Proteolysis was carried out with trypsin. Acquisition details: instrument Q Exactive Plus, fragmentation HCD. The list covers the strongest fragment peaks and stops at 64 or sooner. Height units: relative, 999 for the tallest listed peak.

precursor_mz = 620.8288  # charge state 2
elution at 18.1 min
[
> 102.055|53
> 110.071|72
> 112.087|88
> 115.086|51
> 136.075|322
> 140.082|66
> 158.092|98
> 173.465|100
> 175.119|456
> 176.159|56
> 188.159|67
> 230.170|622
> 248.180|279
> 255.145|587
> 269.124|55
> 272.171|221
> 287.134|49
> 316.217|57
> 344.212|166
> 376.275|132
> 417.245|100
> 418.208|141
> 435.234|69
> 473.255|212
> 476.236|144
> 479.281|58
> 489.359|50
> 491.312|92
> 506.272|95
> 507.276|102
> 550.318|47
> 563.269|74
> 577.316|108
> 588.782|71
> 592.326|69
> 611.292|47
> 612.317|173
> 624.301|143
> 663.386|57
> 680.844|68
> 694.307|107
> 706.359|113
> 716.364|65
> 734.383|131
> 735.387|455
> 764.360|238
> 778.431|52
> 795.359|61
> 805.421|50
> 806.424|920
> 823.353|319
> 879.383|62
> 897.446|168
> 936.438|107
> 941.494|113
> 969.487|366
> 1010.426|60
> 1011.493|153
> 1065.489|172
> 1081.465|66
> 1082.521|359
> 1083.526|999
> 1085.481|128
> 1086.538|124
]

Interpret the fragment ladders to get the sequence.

Precursor (2+) at m/z 620.8288: neutral mass 1239.643 Da.

Starting from water plus a proton (19.018), the y series reads from the C-terminus:
y1 175.119: +156.101 = R
y2 272.171: +97.052 = P
y3 435.234: +163.063 = Y
y4 506.272: +71.038 = A
y6 734.383: +228.111 = a mass that would fit D + L/I, or E + V, or M + P
y7 897.446: +163.063 = Y
Last y -> MH+ (whole peptide): 343.20 = N with the terminal +229.16

b series (read from the N-terminus; start 1.007, a proton):
b1 344.212: +343.205 = N with the terminal +229.16
b2 507.276: +163.064 = Y
b4 735.387: +228.111 = a mass that would fit D + L/I, or E + V, or M + P
b5 806.424: +71.037 = A
b6 969.487: +163.063 = Y
Difference between MH+ less water and the last b ion: 253.15 = a mass that would fit P + R

These singly charged ions give only part of the sequence: [TMT6plex]-NY{228.111}AYPR.

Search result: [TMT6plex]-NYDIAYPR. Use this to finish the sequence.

228.111: DI, 228.111 by calculation
Whole peptide: calculated 1239.645 Da, measured 1239.643.

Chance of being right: 99%
Labelled peaks: imm(R-NH3) (112.087), imm(Y) (136.075), y(1)-NH3 (158.092), y(1) (175.119), cleaved tag (230.170), y(2)-NH3 (255.145), y(2) (272.171), a(1) (316.217), b(1) (344.212), y(3)-NH3 (418.208), y(3) (435.234), a(2) (479.281), y(4) (506.272), b(2) (507.276), p-NH3(2+) (612.317), y(6) (734.383), b(4) (735.387), a(5) (778.431), b(5) (806.424), y(7) (897.446), a(6) (941.494), b(6) (969.487)